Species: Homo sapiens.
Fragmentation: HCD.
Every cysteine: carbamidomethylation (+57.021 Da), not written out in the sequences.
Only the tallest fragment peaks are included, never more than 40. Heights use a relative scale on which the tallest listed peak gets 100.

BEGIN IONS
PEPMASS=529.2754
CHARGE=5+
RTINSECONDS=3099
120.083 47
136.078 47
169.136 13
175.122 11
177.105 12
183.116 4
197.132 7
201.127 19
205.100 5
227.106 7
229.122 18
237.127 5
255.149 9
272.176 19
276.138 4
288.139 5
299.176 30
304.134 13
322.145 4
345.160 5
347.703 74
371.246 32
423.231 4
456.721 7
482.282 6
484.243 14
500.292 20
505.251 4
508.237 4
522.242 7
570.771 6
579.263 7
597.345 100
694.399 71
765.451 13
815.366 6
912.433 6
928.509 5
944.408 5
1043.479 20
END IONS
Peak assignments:
y5	597.345
y6²⁺	347.703
y6	694.399
Y immonium	136.078
F immonium	120.083
y3	371.246
y5²⁺	299.176
y4	500.292
int. LN[Deamidated]-CO	201.127
y2	272.176
int. LN[Deamidated]	229.122
int. PV-CO	169.136
int. GTY-H2O	304.134
int. GF-CO	177.105
y1	175.122
y2-NH3	255.149
int. PV	197.132
int. PE	227.106
y4-H2O	482.282
int. GF	205.100
y8	928.509
int. PPEV	423.231
int. GTY	322.145
Peptide matches:
1) VKLN[Deamidated]DGHFMPVLGFGTYAPPEVPR: 80%
2) VKLNDGHFMPVLGFGTYAPPEVPR picked at isotope +1: 5%
Either deamidation, or the instrument picked a heavier isotope.
From protein: Aldo-keto reductase family 1 member C3 (AKR1C3, P42330) | Measured neutral mass: 2641.341 Da